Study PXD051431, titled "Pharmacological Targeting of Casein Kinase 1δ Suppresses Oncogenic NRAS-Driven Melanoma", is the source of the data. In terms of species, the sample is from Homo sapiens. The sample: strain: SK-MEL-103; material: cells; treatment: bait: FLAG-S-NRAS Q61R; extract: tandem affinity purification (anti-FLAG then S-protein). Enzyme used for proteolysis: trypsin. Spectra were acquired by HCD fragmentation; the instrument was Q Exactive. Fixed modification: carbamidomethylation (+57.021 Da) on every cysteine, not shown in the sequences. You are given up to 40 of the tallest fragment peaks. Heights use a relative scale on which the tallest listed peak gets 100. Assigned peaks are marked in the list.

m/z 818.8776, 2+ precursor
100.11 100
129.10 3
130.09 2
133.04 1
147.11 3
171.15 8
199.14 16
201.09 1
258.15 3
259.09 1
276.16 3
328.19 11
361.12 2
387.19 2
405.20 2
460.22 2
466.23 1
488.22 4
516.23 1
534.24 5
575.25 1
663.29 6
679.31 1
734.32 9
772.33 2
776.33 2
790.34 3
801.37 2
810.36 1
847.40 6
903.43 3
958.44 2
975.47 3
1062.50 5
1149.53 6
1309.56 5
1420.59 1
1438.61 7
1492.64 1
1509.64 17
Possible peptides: none found